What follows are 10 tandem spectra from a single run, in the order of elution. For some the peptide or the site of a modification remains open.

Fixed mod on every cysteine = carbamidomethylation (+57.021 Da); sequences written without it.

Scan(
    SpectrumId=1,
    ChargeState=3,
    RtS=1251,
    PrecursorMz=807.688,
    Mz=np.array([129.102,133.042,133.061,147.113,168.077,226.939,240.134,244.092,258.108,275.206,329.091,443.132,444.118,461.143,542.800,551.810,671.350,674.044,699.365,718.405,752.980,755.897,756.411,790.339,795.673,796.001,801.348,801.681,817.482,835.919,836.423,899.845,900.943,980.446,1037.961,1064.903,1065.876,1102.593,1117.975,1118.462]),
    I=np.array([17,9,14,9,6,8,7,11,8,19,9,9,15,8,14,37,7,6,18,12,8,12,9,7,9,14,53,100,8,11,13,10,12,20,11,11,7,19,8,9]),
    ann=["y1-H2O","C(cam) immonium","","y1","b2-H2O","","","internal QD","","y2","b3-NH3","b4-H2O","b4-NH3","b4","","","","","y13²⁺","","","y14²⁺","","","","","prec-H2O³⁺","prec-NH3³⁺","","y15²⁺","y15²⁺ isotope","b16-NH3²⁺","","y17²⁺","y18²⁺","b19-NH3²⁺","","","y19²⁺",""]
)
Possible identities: {"QGCDCECLGGGRISHQSQDKK isolated at M+1": "90%"}
PTMs: only the fixed ones; Neutral mass: 2420.042 Da (M+1 peak)

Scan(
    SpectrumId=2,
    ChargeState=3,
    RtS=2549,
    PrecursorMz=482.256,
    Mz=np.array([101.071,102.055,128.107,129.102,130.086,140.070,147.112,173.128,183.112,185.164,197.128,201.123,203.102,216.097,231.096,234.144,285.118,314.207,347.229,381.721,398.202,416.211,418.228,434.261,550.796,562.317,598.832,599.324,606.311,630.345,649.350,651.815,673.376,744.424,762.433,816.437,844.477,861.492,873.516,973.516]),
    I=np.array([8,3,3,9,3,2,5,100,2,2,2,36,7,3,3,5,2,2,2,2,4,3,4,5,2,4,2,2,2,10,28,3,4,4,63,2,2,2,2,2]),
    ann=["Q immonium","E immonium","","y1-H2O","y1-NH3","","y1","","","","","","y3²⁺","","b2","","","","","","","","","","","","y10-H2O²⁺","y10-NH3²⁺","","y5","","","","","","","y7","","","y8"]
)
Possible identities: {"TEQLETIPKEEK": "90%"}
PTMs: none; Neutral mass: 1443.746 Da

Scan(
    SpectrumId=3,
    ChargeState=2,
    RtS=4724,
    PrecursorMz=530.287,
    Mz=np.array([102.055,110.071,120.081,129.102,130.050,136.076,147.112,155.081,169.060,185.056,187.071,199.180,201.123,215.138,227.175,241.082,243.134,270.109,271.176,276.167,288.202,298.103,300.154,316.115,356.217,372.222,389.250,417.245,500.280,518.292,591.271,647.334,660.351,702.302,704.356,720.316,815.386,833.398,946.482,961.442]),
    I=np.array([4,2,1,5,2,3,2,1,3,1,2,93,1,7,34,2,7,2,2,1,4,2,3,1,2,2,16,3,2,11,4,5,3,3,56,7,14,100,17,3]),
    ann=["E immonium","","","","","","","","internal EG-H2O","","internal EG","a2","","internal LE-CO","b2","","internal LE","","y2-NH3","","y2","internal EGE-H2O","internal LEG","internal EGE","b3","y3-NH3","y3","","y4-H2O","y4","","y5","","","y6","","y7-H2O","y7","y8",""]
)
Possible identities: {"LLEGEETRL": "99%"}
PTMs: none; Neutral mass: 1058.559 Da

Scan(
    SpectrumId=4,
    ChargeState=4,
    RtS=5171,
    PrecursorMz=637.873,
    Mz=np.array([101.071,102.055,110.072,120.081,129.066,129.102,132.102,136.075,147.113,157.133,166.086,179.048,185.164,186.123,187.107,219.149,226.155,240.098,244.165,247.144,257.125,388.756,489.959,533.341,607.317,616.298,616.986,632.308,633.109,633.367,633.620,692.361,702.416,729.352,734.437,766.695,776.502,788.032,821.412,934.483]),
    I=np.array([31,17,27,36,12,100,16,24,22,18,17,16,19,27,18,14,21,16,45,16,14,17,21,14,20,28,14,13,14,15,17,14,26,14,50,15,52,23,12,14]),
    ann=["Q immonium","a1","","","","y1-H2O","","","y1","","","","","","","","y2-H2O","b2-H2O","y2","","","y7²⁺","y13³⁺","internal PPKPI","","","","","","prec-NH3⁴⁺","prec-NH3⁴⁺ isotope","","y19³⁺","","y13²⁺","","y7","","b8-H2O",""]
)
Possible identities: {"EQGKPEGIIKPPLQQQPPKPIPK isolated at M+1": "60%"}
Neutral mass: 2547.463 Da (M+1 peak)

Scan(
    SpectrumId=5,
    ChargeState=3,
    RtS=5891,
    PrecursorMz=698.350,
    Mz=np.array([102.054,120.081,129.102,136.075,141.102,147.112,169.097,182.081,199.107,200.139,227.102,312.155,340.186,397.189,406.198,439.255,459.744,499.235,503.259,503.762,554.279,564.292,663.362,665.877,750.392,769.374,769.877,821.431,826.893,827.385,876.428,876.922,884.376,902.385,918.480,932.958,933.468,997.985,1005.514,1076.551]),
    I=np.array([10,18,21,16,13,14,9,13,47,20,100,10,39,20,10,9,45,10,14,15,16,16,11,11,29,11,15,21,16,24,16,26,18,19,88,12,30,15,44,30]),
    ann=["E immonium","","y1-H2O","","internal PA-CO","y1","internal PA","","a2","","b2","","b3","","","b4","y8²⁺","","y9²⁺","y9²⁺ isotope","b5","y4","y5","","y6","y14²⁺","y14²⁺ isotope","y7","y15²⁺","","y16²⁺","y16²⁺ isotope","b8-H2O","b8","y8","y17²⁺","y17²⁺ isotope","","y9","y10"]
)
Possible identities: {"PEIVDTCSLASPASVCRTK isolated at M+2": "99%"}
PTMs: only the fixed ones; Neutral mass: 2092.028 Da (M+2 peak)

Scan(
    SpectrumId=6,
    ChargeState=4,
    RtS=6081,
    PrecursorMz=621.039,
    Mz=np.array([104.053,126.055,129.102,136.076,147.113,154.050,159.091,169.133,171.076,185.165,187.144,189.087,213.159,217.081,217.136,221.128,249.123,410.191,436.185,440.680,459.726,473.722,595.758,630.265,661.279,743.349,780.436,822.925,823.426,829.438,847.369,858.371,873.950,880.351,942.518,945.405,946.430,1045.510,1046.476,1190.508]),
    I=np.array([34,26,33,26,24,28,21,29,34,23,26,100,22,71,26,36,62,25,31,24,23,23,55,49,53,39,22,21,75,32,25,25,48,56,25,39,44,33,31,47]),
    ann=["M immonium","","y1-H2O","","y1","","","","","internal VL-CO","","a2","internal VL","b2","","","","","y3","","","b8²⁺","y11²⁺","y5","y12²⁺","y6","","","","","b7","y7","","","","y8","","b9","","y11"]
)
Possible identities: {"SESQCRVVVLMGSTSDLGHCEK isolated at M+2": "99%"}
PTMs: only the fixed ones; Neutral mass: 2480.127 Da (M+2 peak)

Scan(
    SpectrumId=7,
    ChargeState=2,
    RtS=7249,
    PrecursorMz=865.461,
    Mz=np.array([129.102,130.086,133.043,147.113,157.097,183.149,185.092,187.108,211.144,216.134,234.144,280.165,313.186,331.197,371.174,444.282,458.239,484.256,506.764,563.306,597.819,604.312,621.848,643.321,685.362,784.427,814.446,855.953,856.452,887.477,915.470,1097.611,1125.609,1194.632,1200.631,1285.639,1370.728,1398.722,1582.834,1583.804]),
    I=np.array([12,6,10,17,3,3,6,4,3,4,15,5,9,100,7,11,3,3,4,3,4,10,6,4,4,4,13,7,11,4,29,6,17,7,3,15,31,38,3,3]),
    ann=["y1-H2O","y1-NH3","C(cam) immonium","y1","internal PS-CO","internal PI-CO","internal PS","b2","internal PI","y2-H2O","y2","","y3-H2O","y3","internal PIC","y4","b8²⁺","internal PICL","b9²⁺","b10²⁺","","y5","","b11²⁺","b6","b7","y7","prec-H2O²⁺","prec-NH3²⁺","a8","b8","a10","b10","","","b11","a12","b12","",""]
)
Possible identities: {"VSVNERVMPICLPSK isolated at M+1": "99%"}
PTMs: only the fixed ones; Neutral mass: 1728.907 Da (M+1 peak)

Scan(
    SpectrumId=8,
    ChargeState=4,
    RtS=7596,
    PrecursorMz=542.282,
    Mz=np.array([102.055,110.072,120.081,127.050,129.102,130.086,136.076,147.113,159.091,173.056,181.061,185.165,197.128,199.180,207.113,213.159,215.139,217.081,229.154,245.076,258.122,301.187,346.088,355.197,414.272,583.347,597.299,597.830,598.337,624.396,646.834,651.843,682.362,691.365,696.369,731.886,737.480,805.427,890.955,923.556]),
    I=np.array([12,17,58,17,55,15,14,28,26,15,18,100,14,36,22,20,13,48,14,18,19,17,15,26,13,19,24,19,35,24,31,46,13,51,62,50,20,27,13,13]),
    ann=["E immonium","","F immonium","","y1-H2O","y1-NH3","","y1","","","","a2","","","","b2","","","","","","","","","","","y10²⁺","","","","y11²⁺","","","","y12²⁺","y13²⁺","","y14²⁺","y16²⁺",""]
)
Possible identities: {"VIGDGNFAVVKECIDRSTGK isolated at M+1": "90%"}
PTMs: only the fixed ones; Neutral mass: 2165.099 Da (M+1 peak)

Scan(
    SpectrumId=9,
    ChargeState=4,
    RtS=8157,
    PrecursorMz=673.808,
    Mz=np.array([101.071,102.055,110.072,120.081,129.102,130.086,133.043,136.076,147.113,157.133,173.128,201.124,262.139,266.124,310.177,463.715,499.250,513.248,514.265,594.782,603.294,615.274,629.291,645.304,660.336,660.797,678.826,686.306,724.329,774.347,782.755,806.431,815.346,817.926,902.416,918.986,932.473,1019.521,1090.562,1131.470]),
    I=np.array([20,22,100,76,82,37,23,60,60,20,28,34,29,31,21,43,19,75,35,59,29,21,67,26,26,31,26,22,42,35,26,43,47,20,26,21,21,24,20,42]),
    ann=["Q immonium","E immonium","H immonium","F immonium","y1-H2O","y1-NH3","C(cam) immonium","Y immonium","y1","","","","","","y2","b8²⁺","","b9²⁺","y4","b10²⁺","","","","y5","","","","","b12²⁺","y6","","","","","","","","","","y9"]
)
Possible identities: {"ASSRSWHNVYCVIN(deam)NQEMGFYK isolated at M+1": "45%", "ASSRSWHNVYCVINN(deam)QEMGFYK isolated at M+1": "40%"}
Neutral mass: 2691.203 Da (M+1 peak)

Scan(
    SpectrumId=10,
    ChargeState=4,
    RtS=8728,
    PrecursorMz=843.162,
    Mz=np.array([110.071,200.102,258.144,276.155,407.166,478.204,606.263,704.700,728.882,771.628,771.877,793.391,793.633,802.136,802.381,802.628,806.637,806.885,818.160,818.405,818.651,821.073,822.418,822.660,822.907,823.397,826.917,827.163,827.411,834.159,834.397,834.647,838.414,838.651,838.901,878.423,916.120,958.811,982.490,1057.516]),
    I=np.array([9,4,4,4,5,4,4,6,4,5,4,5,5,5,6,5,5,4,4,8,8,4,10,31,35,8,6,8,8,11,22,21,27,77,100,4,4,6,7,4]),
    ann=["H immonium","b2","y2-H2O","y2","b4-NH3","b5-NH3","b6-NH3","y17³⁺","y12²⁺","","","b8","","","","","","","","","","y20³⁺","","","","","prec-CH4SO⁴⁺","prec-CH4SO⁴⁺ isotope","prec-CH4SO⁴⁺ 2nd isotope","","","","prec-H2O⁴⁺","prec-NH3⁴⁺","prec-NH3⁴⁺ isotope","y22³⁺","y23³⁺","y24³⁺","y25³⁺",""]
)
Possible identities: {"QASHAQLGDAYDQEIRELRATLEM(ox)VNHEK isolated at M+1": "90%"}
PTMs: oxidation on M24; Neutral mass: 3368.619 Da (M+1 peak)

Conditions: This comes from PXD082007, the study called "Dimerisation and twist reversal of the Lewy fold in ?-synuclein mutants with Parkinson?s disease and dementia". Material from Homo sapiens was analysed. Proteins were subjected to digestion with trypsin. Peptide fragmentation: HCD.